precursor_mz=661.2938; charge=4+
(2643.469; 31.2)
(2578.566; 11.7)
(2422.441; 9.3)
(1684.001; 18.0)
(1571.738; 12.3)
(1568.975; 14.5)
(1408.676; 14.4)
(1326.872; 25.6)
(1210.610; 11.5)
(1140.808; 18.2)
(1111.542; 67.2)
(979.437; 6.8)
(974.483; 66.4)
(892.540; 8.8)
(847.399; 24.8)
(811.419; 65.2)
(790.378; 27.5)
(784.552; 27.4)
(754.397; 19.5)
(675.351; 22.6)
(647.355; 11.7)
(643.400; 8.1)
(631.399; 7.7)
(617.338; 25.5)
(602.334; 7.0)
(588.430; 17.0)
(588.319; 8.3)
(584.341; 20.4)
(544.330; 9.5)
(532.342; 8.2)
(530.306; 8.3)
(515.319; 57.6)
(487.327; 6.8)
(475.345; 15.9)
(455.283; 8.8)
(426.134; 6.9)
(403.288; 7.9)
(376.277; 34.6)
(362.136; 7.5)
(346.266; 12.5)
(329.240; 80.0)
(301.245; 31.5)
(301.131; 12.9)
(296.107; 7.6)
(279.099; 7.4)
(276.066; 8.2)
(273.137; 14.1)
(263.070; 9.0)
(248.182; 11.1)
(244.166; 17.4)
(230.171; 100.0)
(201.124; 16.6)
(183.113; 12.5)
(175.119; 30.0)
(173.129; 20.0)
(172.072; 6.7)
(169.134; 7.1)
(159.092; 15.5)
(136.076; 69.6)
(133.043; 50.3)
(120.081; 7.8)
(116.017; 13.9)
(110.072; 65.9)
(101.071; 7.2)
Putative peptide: [+229.1629]-VWC[+57.0215]DGC[+57.0215]YDM[+15.9949]VHYGHSNQLR - 99%
Molecular formula: C110[13C]4H165N32[15N]O34S3 | Theoretical neutral mass: 2641.1463 Da | Precursor mass error: -0.1 ppm | Share of listed intensity explained: 68% | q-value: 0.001 | Protein match: Ethanolamine-phosphate cytidylyltransferase (PCYT2, Q99447) | Position in protein: 25-43 | Observed mass: 2641.146 Da | Order not shown by the fragments: C6-M9, N16-L18
Ion assignments:
230.17: tag ion
329.24: b1
136.08: Imm-Y
1111.54: y9
974.48: y8
110.07: Imm-H
811.42: y7
515.32: b2
133.04: Imm-C(cam)
301.25: a1
175.12: y1
790.38: b4
617.34: y5
847.40: b5
675.35: b3
754.40: y6
159.09: Imm-W
1408.68: y12-CH4SO
273.14: internal HY-CO
301.13: internal HY
1571.74: y13-CH4SO
647.36: a3
1210.61: y10
263.07: internal DM[+15.9949]
530.31: y4
276.07: internal C[+57.0215]D
362.14: internal DM[+15.9949]V
279.10: internal YD
101.07: Imm-Q
426.13: internal YDM[+15.9949]
487.33: a2

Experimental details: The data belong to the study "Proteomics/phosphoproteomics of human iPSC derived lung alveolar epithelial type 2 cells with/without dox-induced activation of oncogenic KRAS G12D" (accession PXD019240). The analysed material came from Homo sapiens. The sample: strain: iPSC line with NKX2-1 GFP and SFTPC tdTomato reporters; material: iPSC-derived alveolar epithelial type 2 cells; genotype: doxycycline-inducible KRAS G12D in AAVS1; extract: whole proteome; tmt mix: doxycycline vs vehicle. The peptides come from proteins digested with trypsin. Acquisition instrument: Q Exactive HF-X. The peak lists were processed by MaxQuant, which moves fragments of known charge to their 1+ m/z.